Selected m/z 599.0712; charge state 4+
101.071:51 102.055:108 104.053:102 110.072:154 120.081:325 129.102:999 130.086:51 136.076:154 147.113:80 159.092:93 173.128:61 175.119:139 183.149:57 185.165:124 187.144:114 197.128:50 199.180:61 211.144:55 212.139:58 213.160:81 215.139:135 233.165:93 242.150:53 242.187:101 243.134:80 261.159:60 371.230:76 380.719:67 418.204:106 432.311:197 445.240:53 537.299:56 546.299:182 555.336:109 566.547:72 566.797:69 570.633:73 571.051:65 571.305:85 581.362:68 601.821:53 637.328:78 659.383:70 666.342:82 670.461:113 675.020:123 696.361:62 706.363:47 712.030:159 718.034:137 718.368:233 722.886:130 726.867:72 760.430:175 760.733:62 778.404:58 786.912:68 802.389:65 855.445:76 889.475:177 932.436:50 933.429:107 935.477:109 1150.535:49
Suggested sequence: LKEIAEHQLEEALETLKNER
Confidence: 0.99
Alternatives: n/a
Formula: C103H173N29O36
Calculated mass: 2392.2598 Da
Bonds covered: 17 of 19
Source protein: Protein bicaudal D homolog 1 (BICD1, Q96G01)
Species: Homo sapiens
Neutral mass: 2392.256 Da
Stretches of unproven order: A5-E6, N18-E19
Peak annotations:
718.368 y18^3+i
546.299 y4
889.475 y7
760.430 y6
110.072 Imm-H
175.119 y1
718.034 y18^3
722.886 y12^2
675.020 y17^3
102.055 Imm-E
418.204 y3
242.187 b2
666.342 y11^2
637.328 y16^3
855.445 y14^2
371.230 b3
570.633 y14^3
659.383 y5
786.912 y13^2
380.719 y6^2
696.361 b12^2
760.733 y19^3
778.404 y13-NH3^2
537.299 y9^2
601.821 y10^2
445.240 y7^2
101.071 Imm-Q

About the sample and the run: organism=Homo sapiens. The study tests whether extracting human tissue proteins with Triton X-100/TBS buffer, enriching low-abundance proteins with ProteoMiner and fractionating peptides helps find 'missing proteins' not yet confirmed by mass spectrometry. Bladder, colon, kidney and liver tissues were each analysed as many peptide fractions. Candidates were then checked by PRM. Experimental condition: material: kidney tissue; method: LC-MS/MS, Q Exactive HF. Protease: trypsin. The method of fragmentation was HCD.